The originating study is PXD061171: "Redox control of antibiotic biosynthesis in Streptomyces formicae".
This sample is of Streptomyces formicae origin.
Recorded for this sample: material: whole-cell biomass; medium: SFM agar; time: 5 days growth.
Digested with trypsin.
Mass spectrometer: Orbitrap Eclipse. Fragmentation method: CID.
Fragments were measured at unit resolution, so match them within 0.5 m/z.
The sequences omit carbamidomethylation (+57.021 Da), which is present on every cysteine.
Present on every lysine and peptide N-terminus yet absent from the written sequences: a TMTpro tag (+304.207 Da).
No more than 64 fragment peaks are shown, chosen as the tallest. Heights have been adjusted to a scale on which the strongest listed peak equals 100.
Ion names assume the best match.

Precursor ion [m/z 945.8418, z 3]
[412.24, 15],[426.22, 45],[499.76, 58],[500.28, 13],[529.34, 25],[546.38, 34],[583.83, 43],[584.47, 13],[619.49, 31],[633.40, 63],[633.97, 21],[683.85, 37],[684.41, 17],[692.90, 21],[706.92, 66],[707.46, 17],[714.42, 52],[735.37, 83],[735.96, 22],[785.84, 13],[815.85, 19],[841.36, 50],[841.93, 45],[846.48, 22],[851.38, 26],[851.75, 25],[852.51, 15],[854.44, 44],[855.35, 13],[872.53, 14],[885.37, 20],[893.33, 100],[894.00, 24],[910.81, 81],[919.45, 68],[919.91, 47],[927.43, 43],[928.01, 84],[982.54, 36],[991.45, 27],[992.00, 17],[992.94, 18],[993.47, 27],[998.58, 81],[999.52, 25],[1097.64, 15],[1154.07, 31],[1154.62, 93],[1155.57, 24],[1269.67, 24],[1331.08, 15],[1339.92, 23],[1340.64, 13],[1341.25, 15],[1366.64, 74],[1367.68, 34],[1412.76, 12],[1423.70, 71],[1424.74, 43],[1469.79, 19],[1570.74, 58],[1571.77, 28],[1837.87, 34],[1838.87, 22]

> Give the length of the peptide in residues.
A total of 24 residues.

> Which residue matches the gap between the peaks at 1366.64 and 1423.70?
With a residue mass of 57.02, glycine (G) matches the gap of 57.06.

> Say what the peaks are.
ion	m/z
y5	529.34
y8 +PLD	854.44
y9 +Q	982.54
y10 +D	1097.64
y11 +G	1154.62
y12 +D	1269.67
y13 +P	1366.64
y13^2	683.85
y14 +G	1423.70
y15 +F	1570.74
y15^2	785.84
y18 +PAV	1837.87
y18^2	919.45
y19^2 +F	993.47
b2 +IQ	546.38
b4 +PA	714.42
b5 +H	851.38
b5^2	426.22
b6 +F	998.58
b6^2	499.76
b8^2 +PA	583.83
b9^2 +V	633.40
b10 +F	1412.76
b10^2	706.92
b11 +G	1469.79
b11^2	735.37
b13^2 +PD	841.36
b15^2 +GD	927.43
b16^2 +Q	991.45
b19^2 +PLD	1154.07
b23^2	1331.08
y8 isotope	855.35
b6 isotope	999.52
y11 isotope	1155.57
y13 isotope	1367.68
y14 isotope	1424.74
y15 isotope	1571.77
y18 isotope	1838.87

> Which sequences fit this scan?
1. IQPAHFPAVFGPDGDQPLDAALVR - 99%

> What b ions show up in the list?
b2, b4, b5, b6, b8, b9, b10, b11, b13, b15, b16, b19 and b23.